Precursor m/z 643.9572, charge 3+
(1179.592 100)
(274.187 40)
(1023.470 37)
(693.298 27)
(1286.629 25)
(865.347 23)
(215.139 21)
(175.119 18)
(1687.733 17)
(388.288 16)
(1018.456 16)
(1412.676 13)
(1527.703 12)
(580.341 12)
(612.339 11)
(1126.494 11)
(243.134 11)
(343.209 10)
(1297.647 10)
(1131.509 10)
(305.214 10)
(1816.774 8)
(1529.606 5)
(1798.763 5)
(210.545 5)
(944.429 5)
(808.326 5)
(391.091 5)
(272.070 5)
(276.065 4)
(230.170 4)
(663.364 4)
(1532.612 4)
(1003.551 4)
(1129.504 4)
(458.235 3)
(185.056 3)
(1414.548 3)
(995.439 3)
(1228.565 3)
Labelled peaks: y1 (175.119) | y2 (274.187) | y6 (693.298) | y7 (808.326) | y8 (865.347) | y9 (1297.647) | y10 (1412.676) | y11 (1527.703) | y12 (1687.733) | y13 (1816.774) | b2 (243.134) | y13-18 (1798.763) | a2 (215.139) | int. C[Carbamidomethyl]DD (391.091) | int. DDK[TMTpro] (663.364) | tag ion (305.214)
Candidate: IEC[Carbamidomethyl]DDK[TMTpro]GDGSC[Carbamidomethyl]DVR (prob. 0.99)
Modified residues: carbamidomethylation on C3, a TMTpro tag on K6 and carbamidomethylation on C11 | Precursor mass error: -1.6 ppm | Backbone bonds with an ion: 10 of 13 | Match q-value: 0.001 | Order taken from the database: G9-D12

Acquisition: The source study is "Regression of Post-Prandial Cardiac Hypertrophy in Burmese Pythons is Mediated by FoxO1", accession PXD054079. The sample was taken from Python bivittatus. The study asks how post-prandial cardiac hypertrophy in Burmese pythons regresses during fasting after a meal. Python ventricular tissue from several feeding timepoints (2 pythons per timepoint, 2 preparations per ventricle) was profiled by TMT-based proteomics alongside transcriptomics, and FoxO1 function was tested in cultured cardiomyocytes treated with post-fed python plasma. Sample details: material: heart ventricle tissue; mixed: pooled feeding timepoints (TMT multiplex). The proteins had been digested by trypsin. Note that the instrument was Q Exactive HF-X. Fragment m/z values are singly charged equivalents where a charge could be assigned, and as recorded otherwise.